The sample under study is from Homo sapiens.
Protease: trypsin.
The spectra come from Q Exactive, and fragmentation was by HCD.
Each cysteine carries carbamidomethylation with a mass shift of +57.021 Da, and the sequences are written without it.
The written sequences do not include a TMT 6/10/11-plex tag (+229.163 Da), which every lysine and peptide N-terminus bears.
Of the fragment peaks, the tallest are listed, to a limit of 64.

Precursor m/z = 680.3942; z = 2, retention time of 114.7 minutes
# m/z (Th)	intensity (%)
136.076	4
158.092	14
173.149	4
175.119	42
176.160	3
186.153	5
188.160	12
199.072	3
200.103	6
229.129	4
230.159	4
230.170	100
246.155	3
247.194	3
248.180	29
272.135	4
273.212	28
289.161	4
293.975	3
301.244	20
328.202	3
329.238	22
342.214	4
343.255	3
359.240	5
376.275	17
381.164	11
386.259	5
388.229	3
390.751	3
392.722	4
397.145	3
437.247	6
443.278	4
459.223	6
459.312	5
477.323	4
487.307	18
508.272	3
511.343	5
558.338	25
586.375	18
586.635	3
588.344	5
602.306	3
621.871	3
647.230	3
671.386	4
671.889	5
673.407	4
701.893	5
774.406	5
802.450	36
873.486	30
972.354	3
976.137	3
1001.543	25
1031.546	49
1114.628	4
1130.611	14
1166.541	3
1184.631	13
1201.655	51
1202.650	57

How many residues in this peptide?
Number of residues: 11.

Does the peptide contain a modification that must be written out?
No, none to report.

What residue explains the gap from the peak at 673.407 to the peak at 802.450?
The difference is 129.043, which corresponds to glutamate (E), residue mass 129.043.

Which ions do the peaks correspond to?
175.119 y1 | 246.155 y2 | 359.240 y3 | 558.338 y5 | 774.406 y7 | 437.247 y8^2+ | 1031.546 y10 | 329.238 b1 | 386.259 b2 | 487.307 b3 | 586.375 b4 | 673.407 b5 | 802.450 b6 | 873.486 b7 | 1001.543 b8 | 1114.628 b9 | 158.092 y1-17 | 229.129 y2-17 | 342.214 y3-17 | 301.244 a1 | 459.312 a3 | 671.386 p-18^2+ | 200.103 AQ internal | 230.170 intact tag | 671.889 p-18^2+ M+1

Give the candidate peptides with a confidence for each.
  VGTVSEAQLAR (0.99)

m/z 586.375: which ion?
m/z 586.375: b4, the first 4 residues (VGTV), charge 1+.